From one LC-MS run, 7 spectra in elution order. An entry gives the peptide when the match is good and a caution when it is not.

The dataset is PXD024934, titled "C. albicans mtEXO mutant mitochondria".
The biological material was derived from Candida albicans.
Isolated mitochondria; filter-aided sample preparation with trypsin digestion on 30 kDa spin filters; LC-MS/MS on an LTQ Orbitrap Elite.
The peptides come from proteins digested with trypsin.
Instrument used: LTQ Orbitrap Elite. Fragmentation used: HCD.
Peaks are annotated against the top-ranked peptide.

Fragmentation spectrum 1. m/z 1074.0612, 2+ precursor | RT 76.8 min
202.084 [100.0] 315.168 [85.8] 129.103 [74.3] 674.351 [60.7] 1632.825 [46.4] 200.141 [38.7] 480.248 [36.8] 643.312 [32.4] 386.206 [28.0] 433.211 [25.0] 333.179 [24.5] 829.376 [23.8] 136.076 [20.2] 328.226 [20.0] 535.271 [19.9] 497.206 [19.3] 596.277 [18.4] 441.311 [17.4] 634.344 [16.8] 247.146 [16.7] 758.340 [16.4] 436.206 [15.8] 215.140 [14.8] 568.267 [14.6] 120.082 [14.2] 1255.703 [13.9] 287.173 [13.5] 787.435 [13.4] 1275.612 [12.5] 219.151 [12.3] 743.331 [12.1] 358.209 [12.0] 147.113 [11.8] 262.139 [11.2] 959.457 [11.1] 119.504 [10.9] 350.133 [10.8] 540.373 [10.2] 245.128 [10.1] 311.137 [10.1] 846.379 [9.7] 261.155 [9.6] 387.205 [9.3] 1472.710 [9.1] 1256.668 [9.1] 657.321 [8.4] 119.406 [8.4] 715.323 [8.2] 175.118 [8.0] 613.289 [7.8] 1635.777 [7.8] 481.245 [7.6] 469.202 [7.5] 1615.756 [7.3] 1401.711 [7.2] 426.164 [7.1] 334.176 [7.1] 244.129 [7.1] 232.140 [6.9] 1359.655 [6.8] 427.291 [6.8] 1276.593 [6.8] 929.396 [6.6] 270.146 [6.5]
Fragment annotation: {"b2": 202.084, "b3": 315.168, "y1-18": 129.103, "y6": 674.351, "y14": 1632.825, "b4": 386.206, "immonium F": 120.082, "a3": 287.173, "y7": 787.435, "y11": 1275.612, "a4": 358.209, "y1": 147.113, "y2": 261.155, "y6-17": 657.321, "y2-17": 244.129}
Match: SNIAKPFITEEELPNTTNK via the M+1 peak, high, 99%

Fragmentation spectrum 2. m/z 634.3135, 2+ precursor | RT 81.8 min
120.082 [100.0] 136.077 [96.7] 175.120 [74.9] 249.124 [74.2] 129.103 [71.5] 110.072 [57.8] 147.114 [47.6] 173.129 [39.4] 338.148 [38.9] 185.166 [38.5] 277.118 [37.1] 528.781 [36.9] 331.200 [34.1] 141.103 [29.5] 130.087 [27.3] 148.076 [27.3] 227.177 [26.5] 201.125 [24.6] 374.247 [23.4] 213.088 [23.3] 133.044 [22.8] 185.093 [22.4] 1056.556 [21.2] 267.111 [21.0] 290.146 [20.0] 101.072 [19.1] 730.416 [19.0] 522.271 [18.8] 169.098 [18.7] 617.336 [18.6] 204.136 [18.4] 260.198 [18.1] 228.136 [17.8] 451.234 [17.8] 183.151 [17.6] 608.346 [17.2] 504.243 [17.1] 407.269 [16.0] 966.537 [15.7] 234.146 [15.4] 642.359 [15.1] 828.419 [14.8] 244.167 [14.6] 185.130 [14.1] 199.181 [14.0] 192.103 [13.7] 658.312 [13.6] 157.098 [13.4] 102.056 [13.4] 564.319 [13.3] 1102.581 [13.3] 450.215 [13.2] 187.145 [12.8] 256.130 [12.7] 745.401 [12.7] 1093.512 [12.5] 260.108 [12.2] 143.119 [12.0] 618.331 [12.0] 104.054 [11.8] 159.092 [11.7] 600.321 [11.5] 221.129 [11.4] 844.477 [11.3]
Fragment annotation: {"immonium F": 120.082, "a2": 249.124, "y1-18": 129.103, "y1": 147.114, "b2": 277.118, "y1-17": 130.087, "immonium Q": 101.072, "y7": 730.416, "y6": 617.336, "y2": 204.136, "y5": 504.243, "immonium E": 102.056, "immonium M": 104.054}
Match: FEMQ[Deamidated]IIGQDGK via the M+1 peak, low, 40%; alternatively FEMQIIGQDGK via the M+2 peak, very low, 35%

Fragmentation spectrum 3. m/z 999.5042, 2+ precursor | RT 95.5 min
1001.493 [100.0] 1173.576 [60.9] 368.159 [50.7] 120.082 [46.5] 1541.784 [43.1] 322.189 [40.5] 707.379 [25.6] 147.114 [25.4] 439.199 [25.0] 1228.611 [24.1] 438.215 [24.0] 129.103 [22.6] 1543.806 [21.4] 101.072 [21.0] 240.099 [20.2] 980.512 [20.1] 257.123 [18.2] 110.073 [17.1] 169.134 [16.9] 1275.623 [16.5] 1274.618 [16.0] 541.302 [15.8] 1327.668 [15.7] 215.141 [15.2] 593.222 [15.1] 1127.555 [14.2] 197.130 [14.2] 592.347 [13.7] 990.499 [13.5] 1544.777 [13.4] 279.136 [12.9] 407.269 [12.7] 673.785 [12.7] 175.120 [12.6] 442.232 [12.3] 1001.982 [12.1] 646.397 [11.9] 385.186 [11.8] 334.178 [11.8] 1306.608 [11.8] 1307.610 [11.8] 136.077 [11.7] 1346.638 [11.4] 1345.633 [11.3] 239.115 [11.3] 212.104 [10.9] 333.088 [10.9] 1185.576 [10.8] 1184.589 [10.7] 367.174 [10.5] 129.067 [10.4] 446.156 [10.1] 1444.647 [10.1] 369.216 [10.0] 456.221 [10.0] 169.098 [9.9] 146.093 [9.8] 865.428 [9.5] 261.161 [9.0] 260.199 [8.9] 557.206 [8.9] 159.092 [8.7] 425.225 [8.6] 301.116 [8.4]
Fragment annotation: {"b10-17": 1001.493, "y10": 1173.576, "b3-17": 368.159, "immonium F": 120.082, "y14": 1541.784, "y2": 322.189, "b4-17": 439.199, "b4-18": 438.215, "a1": 101.072, "b2-17": 240.099, "b2": 257.123, "int(PV-28)": 169.134, "y11 M+1": 1275.623, "y11": 1274.618, "y12-18": 1327.668, "int(PV)": 197.130, "precursor-17(2+)": 990.499, "y1": 175.120, "b3": 385.186, "y12 M+1": 1346.638, "y12": 1345.633, "b2-18": 239.115, "int(PN)": 212.104, "b3-18": 367.174, "int(PVAT)": 369.216, "b4": 456.221, "int(AP)": 169.098, "y7": 865.428}
Match: QQQAPVATPPNPSMIDFR via the M+1 peak, high, 99%

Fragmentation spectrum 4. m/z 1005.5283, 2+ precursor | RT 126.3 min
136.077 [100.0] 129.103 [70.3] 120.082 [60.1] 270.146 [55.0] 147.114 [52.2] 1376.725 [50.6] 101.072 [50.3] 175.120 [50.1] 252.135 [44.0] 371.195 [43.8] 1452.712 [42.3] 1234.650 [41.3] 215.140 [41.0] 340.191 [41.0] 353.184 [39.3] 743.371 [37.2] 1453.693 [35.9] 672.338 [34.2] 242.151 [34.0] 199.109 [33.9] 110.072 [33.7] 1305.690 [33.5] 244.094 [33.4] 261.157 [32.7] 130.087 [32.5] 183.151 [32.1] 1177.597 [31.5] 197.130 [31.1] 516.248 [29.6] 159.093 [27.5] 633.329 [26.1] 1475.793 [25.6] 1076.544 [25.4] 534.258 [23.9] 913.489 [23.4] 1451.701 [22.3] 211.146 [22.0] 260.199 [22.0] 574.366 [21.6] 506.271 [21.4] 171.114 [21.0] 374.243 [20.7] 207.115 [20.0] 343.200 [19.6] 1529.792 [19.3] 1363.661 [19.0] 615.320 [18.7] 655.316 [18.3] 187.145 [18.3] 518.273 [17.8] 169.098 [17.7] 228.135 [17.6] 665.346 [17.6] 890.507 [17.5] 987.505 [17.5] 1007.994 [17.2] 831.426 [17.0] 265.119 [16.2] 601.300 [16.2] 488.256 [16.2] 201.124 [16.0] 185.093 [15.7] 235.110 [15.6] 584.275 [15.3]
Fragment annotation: {"immonium Y": 136.077, "y1-18": 129.103, "immonium F": 120.082, "b3": 270.146, "y1": 147.114, "y14": 1376.725, "immonium Q": 101.072, "b3-18": 252.135, "b4": 371.195, "y12": 1234.650, "b4-18": 353.184, "a3": 242.151, "b2": 199.109, "y13": 1305.690, "y2": 261.157, "y1-17": 130.087, "b5-18": 516.248, "b6": 633.329, "y15": 1475.793, "b5": 534.258, "a2": 171.114, "y3": 374.243, "a4": 343.200, "b6-18": 615.320, "int(PA)": 169.098, "int(LN)": 228.135, "int(TY)": 265.119, "int(SL)": 201.124}
Match: TPATYVAAGGFEQAASLLNK via the M+1 peak, high, 99%

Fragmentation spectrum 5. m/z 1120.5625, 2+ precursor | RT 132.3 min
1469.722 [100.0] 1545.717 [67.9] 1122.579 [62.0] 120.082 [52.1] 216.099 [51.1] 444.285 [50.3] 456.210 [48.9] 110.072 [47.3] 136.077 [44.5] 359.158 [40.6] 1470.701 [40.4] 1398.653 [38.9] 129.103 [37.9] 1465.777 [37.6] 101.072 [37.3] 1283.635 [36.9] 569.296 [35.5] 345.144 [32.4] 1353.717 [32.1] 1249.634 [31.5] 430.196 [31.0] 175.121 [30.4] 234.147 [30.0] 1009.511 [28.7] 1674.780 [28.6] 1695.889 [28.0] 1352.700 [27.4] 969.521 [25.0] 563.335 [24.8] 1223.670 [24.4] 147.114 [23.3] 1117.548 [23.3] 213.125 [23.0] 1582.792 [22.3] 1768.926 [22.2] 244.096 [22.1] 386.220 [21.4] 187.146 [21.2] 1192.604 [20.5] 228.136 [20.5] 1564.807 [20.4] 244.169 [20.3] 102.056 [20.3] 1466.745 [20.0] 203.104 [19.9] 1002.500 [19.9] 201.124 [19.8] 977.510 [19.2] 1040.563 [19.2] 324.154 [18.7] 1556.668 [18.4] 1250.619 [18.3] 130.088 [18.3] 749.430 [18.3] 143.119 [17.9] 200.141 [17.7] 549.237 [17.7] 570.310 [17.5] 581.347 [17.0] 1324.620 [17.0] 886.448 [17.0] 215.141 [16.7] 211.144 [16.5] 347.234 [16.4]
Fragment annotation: {"y4": 444.285, "immonium H": 110.072, "b3": 359.158, "b13-17": 1398.653, "y1-18": 129.103, "y13": 1465.777, "immonium Q": 101.072, "b4": 430.196, "y2": 234.147, "y12": 1352.700, "y5-18": 563.335, "y11": 1223.670, "y1": 147.114, "immonium E": 102.056, "a2": 203.104, "y1-17": 130.088, "y5": 581.347, "y3": 347.234}
Match: TEQAEDVLETIDAIEHPISK via the M+2 peak, high, 99%

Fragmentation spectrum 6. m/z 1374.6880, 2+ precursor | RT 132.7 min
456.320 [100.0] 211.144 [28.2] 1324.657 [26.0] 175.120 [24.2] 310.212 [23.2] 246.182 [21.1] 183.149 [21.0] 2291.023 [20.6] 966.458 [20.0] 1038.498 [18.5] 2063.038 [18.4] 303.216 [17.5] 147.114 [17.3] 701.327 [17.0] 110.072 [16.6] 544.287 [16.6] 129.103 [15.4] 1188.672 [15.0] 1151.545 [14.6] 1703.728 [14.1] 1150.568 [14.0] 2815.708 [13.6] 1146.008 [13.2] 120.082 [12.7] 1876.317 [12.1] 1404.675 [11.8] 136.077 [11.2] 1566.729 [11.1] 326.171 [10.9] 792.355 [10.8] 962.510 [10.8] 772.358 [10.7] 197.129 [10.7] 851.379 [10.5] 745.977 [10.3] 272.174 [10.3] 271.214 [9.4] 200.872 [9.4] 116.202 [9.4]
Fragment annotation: {"y4": 456.320, "int(PL)": 211.144, "int(PLV)": 310.212, "y2": 246.182, "int(PL-28)": 183.149, "b20": 2291.023, "y1": 147.114, "b6": 701.327, "immonium H": 110.072, "y1-18": 129.103, "b11": 1150.568, "immonium F": 120.082, "immonium Y": 136.077, "int(DPL)": 326.171, "b7": 772.358}
Match: TVAYHEAGHAIC[Carbamidomethyl]GWFLQYADPLVK via the M+2 peak, fairly high, 90%

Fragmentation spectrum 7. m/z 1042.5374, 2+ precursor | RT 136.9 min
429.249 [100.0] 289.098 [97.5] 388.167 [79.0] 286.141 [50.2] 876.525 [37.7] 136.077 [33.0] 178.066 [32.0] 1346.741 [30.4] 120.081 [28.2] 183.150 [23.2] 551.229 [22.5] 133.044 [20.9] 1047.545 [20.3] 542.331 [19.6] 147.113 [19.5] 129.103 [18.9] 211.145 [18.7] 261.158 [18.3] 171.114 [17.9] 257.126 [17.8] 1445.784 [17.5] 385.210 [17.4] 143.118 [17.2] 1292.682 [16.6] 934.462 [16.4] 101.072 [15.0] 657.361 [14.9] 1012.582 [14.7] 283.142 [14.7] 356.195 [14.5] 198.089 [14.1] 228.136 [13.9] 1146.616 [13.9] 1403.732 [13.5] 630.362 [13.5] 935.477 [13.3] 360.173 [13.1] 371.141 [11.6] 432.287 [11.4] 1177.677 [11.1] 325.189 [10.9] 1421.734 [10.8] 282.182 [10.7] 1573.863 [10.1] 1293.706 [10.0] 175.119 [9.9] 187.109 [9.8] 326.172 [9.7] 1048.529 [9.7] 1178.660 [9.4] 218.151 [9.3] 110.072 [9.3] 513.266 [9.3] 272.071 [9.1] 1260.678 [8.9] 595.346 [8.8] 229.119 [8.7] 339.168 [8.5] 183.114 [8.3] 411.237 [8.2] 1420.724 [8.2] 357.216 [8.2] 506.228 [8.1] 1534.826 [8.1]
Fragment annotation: {"b2": 289.098, "b3": 388.167, "y8": 876.525, "immonium Y": 136.077, "b4": 551.229, "a1": 133.044, "y1": 147.113, "y1-18": 129.103, "y12": 1292.682, "immonium Q": 101.072, "y13-17": 1403.732, "a3": 360.173, "b3-17": 371.141, "y4": 432.287, "y11": 1177.677, "int(PLA)": 282.182, "y2": 218.151, "b2-17": 272.071, "y5": 595.346}
Match: C[Carbamidomethyl]QVYIQN[Deamidated]GMLPLAYTLAK, fairly high, 90%